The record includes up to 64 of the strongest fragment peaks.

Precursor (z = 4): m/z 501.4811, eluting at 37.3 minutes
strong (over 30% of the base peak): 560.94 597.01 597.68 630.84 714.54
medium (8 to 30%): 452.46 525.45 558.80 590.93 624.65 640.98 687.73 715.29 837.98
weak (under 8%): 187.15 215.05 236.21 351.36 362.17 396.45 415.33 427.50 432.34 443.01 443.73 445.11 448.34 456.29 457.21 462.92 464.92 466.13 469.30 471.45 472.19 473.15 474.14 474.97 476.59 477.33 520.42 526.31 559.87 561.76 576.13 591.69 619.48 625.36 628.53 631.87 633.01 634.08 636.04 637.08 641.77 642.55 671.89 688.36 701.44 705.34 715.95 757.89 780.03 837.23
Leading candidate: ITDN(+0.98)MFC(+57.02)AGYKPDEGKR - 95%
Molecular formula: C85H131N23O29S2
Calculated mass: 2001.8924 Da
Intensity explained: 54%
Bond coverage: 9 of 16
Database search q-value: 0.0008
Protein: Prothrombin (F2, P00734)
Location: 544-560
Protein's organism: Homo sapiens
Precursor neutral mass: 2001.895 Da
Order taken from the database: G9-K11, P12-R17
Marked peaks:
y(15)^3	597.01
y(16)^3	630.84
y(12)^2	714.54
y(10)^2	560.94
y(14)^3	558.80
y(11)^2	640.98
y(9)^2	525.45
a(2)	187.15
b(2)	215.05
b(5)	576.13
y(6)	701.44
b(4)	445.11

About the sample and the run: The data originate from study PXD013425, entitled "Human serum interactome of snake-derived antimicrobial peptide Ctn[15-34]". The biological source of the sample is Homo sapiens. Sample details: material: serum; extract: affinity purification. Digestion was done with trypsin. MS/MS on LTQ Orbitrap Velos, fragmentation by CID. The fragment scans are low resolution (about ±0.5 m/z).